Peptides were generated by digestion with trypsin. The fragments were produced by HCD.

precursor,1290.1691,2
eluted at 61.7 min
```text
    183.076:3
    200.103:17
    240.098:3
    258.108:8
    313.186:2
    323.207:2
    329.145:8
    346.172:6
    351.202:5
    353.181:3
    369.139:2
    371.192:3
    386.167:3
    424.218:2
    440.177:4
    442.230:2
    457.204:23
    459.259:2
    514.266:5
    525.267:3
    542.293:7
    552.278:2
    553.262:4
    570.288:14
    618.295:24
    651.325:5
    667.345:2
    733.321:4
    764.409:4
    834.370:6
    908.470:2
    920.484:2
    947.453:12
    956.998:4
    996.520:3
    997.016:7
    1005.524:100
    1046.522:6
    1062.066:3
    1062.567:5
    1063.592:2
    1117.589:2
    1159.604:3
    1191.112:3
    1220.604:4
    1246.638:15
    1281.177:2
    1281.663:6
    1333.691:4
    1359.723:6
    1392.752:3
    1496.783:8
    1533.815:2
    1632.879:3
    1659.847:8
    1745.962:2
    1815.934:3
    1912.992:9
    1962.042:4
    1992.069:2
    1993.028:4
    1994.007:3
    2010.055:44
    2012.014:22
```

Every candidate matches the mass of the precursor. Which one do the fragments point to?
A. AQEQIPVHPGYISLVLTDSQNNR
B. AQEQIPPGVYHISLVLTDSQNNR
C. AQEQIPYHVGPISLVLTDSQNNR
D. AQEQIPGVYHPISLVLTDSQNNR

B.

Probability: 99%
Peak identities: 183.076 b2-NH3, 200.103 b2, 240.098 internal QE-H2O, 258.108 internal QE, 329.145 b3, 351.202 internal PPGV, 353.181 internal EQI-H2O, 371.192 internal EQI, 386.167 internal QEQ, 440.177 b4-NH3, 457.204 b4, 514.266 internal PPGVY, 542.293 a5, 552.278 b5-H2O, 553.262 b5-NH3, 570.288 b5, 618.295 y5, 651.325 internal PPGVYH, 667.345 b6, 733.321 y6, 834.370 y7, 908.470 y16++, 920.484 b9, 947.453 y8, 956.998 y17++, 996.520 y18-H2O++, 997.016 y18-NH3++, 1005.524 y18++, 1046.522 y9, 1062.066 y19++, 1062.567 y19++ iso1, 1117.589 y20-NH3++, 1159.604 y10, 1220.604 b11, 1246.638 y11, 1333.691 b12, 1359.723 y12, 1496.783 y13, 1533.815 b14, 1632.879 b15, 1659.847 y14, 1745.962 b16, 1815.934 y16, 1912.992 y17, 1962.042 b18, 1993.028 y18-NH3, 2010.055 y18